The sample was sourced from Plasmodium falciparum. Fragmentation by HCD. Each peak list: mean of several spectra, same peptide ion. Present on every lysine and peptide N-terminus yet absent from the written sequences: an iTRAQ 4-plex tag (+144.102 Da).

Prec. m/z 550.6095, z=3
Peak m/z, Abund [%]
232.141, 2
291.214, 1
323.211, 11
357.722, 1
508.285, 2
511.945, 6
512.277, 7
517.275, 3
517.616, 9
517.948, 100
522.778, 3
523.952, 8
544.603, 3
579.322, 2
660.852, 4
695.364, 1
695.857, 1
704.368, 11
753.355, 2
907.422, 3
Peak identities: [(291.21, "y1 +K"), (323.21, "y4++ +PTR"), (232.14, "b1 +S"), (508.29, "b3 +YL"), (357.72, "y5-H3PO4++"), (522.78, "y8-H3PO4++"), (579.32, "y9-H3PO4++"), (660.85, "y10-H3PO4++"), (907.42, "b7-H3PO4"), (517.95, "p-H3PO4+++"), (544.60, "p-H2O+++")]
Suggested sequence: SYLSNES(+79.97)PTRK (95%)
Modified residues: phosphorylation on S7 | Molecular formula: C62[13C]6H113N18[15N]2O25P | Theoretical neutral mass: 1648.8065 Da | Matched intensity: 74%